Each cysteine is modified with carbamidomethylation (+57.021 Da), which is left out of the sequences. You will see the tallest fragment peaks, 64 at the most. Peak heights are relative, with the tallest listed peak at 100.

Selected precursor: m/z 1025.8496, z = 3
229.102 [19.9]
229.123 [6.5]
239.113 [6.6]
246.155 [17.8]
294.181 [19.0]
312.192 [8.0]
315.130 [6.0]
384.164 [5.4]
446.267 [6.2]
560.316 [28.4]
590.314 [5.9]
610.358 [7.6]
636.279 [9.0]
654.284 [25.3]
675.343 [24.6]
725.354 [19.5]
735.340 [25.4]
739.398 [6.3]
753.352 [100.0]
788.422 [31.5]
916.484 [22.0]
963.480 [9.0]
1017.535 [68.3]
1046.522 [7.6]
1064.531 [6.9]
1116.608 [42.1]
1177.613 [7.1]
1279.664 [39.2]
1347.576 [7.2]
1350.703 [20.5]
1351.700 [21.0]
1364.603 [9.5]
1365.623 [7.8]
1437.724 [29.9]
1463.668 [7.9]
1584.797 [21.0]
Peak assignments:
m/z 246.155: y2
m/z 446.267: y4
m/z 560.316: y5
m/z 675.343: y6
m/z 788.422: y7
m/z 916.484: y8
m/z 1017.535: y9
m/z 1116.608: y10
m/z 1279.664: y11
m/z 1350.703: y12
m/z 1437.724: y13
m/z 1584.797: y14
m/z 239.113: b2
m/z 654.284: b6
m/z 753.352: b7
m/z 963.480: b9
m/z 1064.531: b10
m/z 1177.613: b11
m/z 636.279: b6-H2O
m/z 735.340: b7-H2O
m/z 1046.522: b10-H2O
m/z 725.354: a7
m/z 294.181: int PLT-H2O
m/z 312.192: int PLT
m/z 315.130: int QDA
m/z 610.358: int PLTLGQ
m/z 1351.700: y12 isotope
Match: THTQDAVPLTLGQEFSAYVTQLDNSIAR
P(correct): 99%
PTMs: none
Calculated mass: 3074.5309 Da
Backbone bonds with an ion: 18 of 27
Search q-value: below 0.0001
Source protein: Probable fumarate hydratase, mitochondrial (fum-1, O17214)
Location: 225-252
Organism: Caenorhabditis elegans

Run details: In terms of species, the sample is from Caenorhabditis elegans. The digest was prepared with trypsin. Tandem mass spectra were obtained on Q Exactive HF by means of HCD fragmentation.